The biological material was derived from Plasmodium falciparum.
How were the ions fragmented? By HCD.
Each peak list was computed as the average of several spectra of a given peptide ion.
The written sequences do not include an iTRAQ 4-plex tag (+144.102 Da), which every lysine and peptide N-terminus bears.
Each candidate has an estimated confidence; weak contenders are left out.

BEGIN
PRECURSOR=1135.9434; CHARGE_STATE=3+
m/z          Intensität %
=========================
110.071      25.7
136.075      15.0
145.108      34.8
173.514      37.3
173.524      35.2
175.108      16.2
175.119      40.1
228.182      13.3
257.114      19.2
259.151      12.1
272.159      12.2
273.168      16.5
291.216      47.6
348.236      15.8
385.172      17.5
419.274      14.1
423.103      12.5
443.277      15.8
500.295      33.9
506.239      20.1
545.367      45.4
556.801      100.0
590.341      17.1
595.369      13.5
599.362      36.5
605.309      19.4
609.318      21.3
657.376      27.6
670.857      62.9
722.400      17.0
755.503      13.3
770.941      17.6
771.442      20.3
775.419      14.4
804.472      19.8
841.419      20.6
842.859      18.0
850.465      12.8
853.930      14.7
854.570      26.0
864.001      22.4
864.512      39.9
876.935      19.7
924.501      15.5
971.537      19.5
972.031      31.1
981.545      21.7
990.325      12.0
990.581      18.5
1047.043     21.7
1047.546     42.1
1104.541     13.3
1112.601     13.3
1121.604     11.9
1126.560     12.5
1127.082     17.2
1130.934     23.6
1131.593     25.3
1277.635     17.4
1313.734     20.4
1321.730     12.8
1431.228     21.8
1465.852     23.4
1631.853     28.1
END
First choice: QKPLVWTGDLNIAPEDIDLSHPAEFRR
How sure: very strong
Other possibilities: -
PTMs: only the fixed ones; Elemental formula: C148[13C]6H241N41[15N]2O44; Bonds covered: 12 of 26; From protein: DNA-(apurinic or apyrimidinic site) endonuclease (APE1, O97240); Position in protein: 466-492; Taxon: Plasmodium falciparum
Fragment matches: y1 +R (175.119); y6 (775.419); y9 +LSH (1112.601); y9^2+ (556.801); y11^2+ +ID (670.857); y14^2+ +PED (841.419); y15^2+ +A (876.935); y18^2+ +LNI (1047.043); y25^2+ (1431.228); b1 +Q (273.168); b2 +K (545.367); b4 +PL (755.503); b5 +V (854.570); b9 (1313.734); b9^2+ (657.376); b11^2+ +LN (770.941); y10-H2O^2+ (605.309); b5-NH3^2+ (419.274); imm(H) (110.071); tag ion (145.108); b11^2+ isotope (771.442); y18^2+ isotope (1047.546)